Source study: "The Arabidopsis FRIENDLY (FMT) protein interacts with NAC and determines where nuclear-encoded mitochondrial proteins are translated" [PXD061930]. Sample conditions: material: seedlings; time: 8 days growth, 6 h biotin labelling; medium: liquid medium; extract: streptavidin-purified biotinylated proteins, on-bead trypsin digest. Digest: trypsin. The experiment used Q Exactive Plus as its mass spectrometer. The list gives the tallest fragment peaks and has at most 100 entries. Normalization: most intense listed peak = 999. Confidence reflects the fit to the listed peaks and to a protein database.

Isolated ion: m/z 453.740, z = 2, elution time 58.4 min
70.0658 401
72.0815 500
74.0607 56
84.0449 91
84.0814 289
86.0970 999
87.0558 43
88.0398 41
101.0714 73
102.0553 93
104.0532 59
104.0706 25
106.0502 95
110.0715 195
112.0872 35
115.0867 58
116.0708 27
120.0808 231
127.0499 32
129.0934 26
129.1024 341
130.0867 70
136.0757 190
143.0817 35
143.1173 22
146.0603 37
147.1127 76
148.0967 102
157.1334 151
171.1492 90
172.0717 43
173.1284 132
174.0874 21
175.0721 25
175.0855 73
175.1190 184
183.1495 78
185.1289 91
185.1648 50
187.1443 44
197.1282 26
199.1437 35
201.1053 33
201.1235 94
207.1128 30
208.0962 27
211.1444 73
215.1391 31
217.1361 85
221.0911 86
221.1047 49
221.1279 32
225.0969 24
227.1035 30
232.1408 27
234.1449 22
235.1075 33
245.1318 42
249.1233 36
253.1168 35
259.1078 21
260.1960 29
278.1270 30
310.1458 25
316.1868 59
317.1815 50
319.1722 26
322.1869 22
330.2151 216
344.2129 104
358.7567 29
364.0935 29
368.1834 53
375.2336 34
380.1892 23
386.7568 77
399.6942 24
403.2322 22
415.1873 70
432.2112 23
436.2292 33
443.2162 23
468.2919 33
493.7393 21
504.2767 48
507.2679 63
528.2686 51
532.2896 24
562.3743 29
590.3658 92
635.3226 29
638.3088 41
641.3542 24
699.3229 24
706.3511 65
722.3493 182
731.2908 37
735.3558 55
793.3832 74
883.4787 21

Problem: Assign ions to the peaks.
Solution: 175.1190 = y1 | 375.2336 = y3 | 504.2767 = y4 | 635.3226 = y5 | 722.3493 = y6 | 793.3832 = y7 | 185.1289 = b2 | 157.1334 = a2 | 84.0449 = E-H2O immonium | 86.0970 = L/I immonium | 102.0553 = E immonium | 104.0532 = M immonium | 112.0872 = R-NH3 immonium

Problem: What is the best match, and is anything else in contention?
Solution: LASMESIR, very strong

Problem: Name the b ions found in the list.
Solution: b2.

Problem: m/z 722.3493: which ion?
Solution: m/z 722.3493 is assigned as y6, that is, the last 6 residues (SMESIR), charge 1+.